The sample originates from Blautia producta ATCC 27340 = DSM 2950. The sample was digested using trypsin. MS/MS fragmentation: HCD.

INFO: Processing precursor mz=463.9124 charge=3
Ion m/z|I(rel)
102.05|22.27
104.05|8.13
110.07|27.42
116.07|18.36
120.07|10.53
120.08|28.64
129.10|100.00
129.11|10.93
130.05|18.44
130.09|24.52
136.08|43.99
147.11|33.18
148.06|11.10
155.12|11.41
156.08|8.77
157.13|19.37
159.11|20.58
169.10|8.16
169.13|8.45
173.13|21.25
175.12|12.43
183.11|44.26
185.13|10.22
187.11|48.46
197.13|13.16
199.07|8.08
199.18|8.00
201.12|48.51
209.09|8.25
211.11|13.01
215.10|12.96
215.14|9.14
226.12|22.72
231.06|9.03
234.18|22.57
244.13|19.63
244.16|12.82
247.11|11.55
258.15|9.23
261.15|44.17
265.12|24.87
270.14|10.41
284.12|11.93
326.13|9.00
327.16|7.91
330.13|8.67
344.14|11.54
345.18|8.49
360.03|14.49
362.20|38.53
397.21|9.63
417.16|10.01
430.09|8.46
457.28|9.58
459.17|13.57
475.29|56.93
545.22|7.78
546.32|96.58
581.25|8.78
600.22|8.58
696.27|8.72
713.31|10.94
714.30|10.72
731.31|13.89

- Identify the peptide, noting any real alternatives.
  {"ISVDDSNIALTNK": 0.99}

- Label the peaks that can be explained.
  y1 147.11, y2 261.15, y3 362.20, y4 475.29, y5 546.32, b2 201.12, b7 731.31, y1-18 129.10, y1-17 130.09, y2-17 244.13, y3-17 345.18, y4-18 457.28, b2-18 183.11, b4-18 397.21, b7-18 713.31, b7-17 714.30, a2 173.13, VDD internal 330.13, SVDD internal 417.16

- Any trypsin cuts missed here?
  There are none.